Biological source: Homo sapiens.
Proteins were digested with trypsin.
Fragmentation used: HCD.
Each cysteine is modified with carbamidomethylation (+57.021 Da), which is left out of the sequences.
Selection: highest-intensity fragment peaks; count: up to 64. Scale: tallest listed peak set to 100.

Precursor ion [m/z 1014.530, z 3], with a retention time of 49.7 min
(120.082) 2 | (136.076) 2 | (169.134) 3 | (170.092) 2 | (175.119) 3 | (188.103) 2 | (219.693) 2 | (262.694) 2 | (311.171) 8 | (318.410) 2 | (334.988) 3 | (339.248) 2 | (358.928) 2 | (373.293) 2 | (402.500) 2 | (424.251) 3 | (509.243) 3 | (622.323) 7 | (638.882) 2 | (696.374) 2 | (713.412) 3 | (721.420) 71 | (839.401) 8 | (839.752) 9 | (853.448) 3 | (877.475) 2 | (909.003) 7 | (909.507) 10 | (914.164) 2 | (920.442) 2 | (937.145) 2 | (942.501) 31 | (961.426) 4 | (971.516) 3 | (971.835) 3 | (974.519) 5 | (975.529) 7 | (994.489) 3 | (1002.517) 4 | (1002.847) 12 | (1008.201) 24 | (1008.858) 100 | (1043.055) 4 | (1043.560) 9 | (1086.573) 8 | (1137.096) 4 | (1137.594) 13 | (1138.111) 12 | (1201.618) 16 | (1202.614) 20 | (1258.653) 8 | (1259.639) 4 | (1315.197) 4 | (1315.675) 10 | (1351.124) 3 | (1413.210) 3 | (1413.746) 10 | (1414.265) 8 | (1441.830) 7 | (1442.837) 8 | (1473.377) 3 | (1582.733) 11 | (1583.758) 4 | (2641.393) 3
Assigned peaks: {"y13²⁺": 721.420, "y25³⁺": 942.501, "precursor-H2O³⁺": 1008.201, "y21²⁺": 1201.618, "y20²⁺ M+1": 1137.594, "b14-NH3": 1582.733, "y16²⁺ M+1": 909.507, "y18²⁺ M+1": 1043.560, "y13 M+1": 1442.837, "y19²⁺": 1086.573, "internal PVN": 311.171, "b6-NH3": 622.323, "y13": 1441.830, "y16²⁺": 909.003, "y17²⁺": 974.519, "y18²⁺": 1043.055, "y20²⁺": 1137.096, "y1": 175.119, "a2": 188.103, "imm F": 120.082}
Sequence: QSPVNIETSHMIFDPFLTPLRINTGGR picked at isotope +1 (confidence 0.75); QSPVN(deam)IETSHMIFDPFLTPLRINTGGR (confidence 0.15)
A deamidated peptide is hard to tell from a heavier isotope of the unmodified one.
Protein match: Carbonic anhydrase-related protein 10 (CA10, Q9NS85)
Species: Homo sapiens